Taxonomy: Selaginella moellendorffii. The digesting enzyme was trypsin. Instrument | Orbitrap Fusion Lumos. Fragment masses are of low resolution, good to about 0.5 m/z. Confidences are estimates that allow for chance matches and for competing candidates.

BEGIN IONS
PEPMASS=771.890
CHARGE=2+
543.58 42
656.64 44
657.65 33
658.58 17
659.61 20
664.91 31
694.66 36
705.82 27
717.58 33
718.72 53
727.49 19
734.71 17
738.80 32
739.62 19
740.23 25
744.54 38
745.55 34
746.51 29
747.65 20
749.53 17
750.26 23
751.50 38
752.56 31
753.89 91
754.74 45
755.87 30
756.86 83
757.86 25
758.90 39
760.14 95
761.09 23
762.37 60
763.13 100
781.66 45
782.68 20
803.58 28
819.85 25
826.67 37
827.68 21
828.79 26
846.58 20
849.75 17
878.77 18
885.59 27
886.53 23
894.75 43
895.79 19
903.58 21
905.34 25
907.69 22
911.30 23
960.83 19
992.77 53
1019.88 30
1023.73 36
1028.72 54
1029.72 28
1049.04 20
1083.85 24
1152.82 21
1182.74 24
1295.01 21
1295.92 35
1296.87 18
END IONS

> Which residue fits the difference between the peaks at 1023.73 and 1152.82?
The two peaks differ by 129.09; this matches glutamate (E), residue mass 129.04.

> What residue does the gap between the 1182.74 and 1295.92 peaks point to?
Peak-to-peak difference 113.18; matches leucine or isoleucine (L/I), residue mass 113.08.

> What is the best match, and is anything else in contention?
TFAAEEISSM[Oxidation]VLTK
ID confidence: 99%

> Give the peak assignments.
763.13 precursor-H2O 2+
781.66 y7
894.75 y8
1023.73 y9
694.66 y6
1295.92 b12
1182.74 b11
1083.85 b10
1152.82 y10
1295.01 y12
782.68 y7 iso1
895.79 y8 iso1
1296.87 b12 iso1
849.75 b8

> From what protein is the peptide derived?
Uncharacterized protein (SELMODRAFT_446858, D8SUY5), residues 115 to 128; it is shared, with other genes numbering 1.

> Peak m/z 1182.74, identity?
The ion b11 gives the peak at m/z 1182.74; it corresponds to the first 11 residues (TFAAEEISSMV), charge 1+.

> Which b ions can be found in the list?
b8, b10, b11 and b12.

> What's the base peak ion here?
The identity of the m/z 763.13 peak is precursor-H2O 2+: the whole peptide after loss of water.